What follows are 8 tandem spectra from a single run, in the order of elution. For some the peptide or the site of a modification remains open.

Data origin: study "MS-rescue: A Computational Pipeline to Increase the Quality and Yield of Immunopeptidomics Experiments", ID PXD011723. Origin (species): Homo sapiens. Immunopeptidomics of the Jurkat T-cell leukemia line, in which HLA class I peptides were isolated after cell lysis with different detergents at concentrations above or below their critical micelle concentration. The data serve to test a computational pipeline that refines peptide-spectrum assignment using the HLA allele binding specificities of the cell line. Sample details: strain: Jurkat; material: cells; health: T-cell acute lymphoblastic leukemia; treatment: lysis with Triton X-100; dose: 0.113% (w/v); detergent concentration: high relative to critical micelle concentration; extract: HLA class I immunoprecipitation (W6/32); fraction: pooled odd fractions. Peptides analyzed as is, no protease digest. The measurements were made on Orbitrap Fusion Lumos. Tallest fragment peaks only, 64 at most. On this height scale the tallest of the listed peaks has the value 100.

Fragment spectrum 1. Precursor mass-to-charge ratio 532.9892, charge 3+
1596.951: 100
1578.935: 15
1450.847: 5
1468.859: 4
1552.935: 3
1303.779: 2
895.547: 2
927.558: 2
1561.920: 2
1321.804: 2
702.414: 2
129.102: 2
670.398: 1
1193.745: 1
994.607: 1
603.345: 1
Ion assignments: y5 (603.345), y6 (702.414), y8 (927.558), y13 (1468.859), b6 (670.398), b8 (895.547), b9 (994.607), b11 (1193.745), b12 (1321.804), b13 (1450.847), y1-H2O (129.102), precursor (1596.951)
Putative peptide: KVRGQTPKVAKQEK, probability 0.99
Bond coverage: 7 of 13 | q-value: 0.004 | Source protein: Ubiquitin-like FUBI-ribosomal protein eS30 fusion protein (FAU, P62861) | Order taken from the database: V2-T6, P7-K8, A10-K11

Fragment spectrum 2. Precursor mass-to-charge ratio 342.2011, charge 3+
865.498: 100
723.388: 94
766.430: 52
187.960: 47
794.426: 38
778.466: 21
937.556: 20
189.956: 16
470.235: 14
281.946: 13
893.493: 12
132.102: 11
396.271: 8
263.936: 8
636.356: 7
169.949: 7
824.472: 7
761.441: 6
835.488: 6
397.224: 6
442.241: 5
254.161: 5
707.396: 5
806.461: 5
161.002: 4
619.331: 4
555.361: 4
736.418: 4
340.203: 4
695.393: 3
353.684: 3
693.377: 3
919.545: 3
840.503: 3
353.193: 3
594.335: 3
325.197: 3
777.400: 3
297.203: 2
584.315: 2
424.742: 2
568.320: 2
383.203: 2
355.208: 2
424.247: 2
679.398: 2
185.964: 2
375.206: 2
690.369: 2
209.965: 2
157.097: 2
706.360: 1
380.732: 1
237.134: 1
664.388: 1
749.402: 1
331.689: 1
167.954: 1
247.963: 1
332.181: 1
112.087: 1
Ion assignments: nothing assigned
Putative peptide: none found

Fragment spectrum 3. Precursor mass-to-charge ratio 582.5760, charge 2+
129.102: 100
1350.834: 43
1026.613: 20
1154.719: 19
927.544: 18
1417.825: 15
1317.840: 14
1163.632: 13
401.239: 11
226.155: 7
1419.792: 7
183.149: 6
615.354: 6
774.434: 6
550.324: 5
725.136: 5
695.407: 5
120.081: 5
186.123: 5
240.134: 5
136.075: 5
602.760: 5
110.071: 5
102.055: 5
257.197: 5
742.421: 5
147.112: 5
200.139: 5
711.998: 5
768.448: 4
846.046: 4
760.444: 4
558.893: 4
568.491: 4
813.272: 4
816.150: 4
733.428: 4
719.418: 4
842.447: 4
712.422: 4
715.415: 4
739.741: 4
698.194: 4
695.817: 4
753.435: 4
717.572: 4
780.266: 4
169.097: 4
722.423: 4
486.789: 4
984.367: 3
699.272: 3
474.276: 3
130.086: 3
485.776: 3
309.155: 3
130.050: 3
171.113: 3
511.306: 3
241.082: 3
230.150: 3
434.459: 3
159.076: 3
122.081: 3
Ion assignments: nothing assigned
Putative peptide: no peptide assigned

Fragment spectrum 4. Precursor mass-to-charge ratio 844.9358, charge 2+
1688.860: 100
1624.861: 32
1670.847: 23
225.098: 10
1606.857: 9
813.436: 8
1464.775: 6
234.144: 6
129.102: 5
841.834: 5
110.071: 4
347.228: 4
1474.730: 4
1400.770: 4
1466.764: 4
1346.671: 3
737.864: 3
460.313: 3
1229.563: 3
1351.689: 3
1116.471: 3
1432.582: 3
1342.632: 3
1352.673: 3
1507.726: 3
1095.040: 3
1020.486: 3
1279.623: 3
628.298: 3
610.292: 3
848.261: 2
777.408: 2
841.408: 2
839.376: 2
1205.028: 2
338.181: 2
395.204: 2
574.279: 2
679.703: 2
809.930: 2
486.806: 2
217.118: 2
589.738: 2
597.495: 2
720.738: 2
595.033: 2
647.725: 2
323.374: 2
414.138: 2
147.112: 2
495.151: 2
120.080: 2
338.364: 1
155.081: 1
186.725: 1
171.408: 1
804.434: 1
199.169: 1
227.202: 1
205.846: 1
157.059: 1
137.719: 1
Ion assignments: nothing assigned
Putative peptide: no peptide assigned

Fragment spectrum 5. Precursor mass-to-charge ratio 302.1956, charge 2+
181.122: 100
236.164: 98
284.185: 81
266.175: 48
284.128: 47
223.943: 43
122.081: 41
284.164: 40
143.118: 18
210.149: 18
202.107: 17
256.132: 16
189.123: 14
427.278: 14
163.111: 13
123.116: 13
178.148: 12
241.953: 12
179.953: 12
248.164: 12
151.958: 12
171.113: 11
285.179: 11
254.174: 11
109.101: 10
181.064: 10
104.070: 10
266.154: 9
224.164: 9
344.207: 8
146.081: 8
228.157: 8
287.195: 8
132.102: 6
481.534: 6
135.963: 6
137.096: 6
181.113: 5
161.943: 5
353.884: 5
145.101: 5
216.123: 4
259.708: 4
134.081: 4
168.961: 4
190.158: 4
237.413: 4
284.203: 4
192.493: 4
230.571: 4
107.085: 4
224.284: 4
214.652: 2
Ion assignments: nothing assigned
Putative peptide: unassigned

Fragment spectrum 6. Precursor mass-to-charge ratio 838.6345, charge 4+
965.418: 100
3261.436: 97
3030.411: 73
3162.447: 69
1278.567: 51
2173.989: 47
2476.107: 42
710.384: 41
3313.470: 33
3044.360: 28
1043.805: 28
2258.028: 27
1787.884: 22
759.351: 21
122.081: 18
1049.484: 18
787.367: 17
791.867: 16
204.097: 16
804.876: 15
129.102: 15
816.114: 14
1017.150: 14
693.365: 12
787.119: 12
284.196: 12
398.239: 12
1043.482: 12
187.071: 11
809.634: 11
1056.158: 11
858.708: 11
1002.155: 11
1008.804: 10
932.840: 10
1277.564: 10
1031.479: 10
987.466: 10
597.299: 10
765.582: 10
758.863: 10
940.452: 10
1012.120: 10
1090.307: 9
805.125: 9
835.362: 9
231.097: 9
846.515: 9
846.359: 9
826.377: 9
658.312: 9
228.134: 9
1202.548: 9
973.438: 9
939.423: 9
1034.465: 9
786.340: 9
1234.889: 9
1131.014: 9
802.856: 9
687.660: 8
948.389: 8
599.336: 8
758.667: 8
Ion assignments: nothing assigned
Putative peptide: unidentified

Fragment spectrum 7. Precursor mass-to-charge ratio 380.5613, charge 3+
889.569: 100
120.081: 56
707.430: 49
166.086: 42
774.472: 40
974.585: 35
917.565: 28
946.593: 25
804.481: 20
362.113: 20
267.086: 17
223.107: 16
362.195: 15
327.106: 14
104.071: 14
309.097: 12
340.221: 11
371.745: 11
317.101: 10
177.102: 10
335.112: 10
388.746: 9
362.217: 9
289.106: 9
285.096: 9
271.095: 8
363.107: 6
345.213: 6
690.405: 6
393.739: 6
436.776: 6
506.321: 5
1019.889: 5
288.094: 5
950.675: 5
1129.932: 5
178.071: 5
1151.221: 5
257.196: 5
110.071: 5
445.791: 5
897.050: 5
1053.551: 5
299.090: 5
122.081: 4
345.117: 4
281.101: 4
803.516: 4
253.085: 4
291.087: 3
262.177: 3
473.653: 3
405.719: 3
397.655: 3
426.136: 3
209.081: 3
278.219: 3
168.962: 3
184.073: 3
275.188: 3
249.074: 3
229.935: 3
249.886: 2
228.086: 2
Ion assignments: y1 (166.086), y2 (223.107), b4^2+ (262.177), b6 (707.430), b7 (804.481), b8 (917.565), b9 (974.585), b4-NH3 (506.321), b6-NH3 (690.405), b6-H2O^2+ (345.213), b7-H2O^2+ (393.739), a8 (889.569), a9 (946.593), immonium F (120.081)
Putative peptide: RPRIPSPIGF, probability 0.90
Bond coverage: 5 of 9 | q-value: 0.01 | Source protein: Eukaryotic translation initiation factor 4E transporter (EIF4ENIF1, Q9NRA8) | Order taken from the database: R1-I4, P5-S6

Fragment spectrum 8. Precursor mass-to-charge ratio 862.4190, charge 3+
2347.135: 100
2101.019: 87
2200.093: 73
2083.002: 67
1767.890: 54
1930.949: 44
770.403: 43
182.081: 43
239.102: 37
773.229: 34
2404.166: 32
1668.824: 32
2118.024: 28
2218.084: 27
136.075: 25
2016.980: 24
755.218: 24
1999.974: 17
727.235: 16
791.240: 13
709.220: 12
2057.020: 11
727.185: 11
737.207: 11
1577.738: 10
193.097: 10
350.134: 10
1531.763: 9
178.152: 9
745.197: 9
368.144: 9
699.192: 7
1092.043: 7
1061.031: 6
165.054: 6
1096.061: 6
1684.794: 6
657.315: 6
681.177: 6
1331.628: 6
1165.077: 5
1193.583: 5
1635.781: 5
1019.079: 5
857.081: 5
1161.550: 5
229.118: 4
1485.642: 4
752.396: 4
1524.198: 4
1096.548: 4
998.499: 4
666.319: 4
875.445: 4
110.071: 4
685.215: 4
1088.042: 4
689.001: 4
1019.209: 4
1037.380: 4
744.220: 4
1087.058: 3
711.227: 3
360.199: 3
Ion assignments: y1 (182.081), y2 (239.102), y3 (368.144), b6 (657.315), b7 (770.403), b14 (1531.763), b15 (1668.824), b16 (1767.890), b17 (1930.949), b20 (2218.084), b21 (2347.135), b22 (2404.166), y3-H2O (350.134), b7-H2O (752.396), b16-H2O^2+ (875.445), b18-H2O (1999.974), b19-H2O (2101.019), b20-H2O (2200.093), b21-H2O^2+ (1165.077), b22-H2O^2+ (1193.583), internal VE (229.118), immonium H (110.071), immonium Y (136.075)
Putative peptide: KDSPQTIPTYTDALHVYSTVEGY, probability 0.90
Bond coverage: 9 of 22 | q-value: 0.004 | Source protein: Caspase-14 (CASP14, P31944) | Order taken from the database: K1-T6, P8-L14, S18-V20